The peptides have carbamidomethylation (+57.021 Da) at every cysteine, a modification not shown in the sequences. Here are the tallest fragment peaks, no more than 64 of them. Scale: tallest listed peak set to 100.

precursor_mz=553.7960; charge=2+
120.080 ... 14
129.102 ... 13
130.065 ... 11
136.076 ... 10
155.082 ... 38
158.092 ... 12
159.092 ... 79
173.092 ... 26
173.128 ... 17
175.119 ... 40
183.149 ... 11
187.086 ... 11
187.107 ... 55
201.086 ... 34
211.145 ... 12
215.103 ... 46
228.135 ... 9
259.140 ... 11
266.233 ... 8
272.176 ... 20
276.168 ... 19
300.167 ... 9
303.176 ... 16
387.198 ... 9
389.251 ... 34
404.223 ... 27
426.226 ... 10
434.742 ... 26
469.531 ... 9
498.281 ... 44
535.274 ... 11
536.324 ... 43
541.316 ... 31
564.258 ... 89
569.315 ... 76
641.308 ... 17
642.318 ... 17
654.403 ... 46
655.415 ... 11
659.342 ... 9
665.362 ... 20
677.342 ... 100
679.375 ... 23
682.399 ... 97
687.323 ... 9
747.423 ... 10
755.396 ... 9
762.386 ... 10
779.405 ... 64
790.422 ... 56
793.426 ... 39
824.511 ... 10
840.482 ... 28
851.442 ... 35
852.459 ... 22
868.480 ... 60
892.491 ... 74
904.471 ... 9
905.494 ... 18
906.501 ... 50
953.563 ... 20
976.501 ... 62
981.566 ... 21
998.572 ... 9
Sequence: DVLISEFQR (95%)
Share of listed intensity explained: 18%
Organism: Mus musculus
Precursor neutral mass: 1105.577 Da
Order not fixed by the main ion series: D1-V2, I4-F7
Labelled peaks:
120.080  immonium F
158.092  y1-NH3
175.119  y1
187.107  a2
215.103  b2
303.176  y2
762.386  y6-NH3
779.405  y6
892.491  y7
Likely interfering peptide: RVNQAIWLLCTGAR (3+), giving y4 404.223, b4 498.281, y5 564.258, b5 569.315, y6 677.342, b6 682.399, y7 790.422, b7 868.480, y8 976.501, b8 981.566

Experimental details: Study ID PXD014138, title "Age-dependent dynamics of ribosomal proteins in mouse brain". Source organism: Mus musculus. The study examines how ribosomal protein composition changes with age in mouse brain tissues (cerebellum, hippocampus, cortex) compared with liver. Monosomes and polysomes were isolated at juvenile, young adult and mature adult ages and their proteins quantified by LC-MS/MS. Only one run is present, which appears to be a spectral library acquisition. Experimental condition: strain: CD-1 IGS. Proteins were subjected to digestion with trypsin. Note that the instrument was Orbitrap Fusion.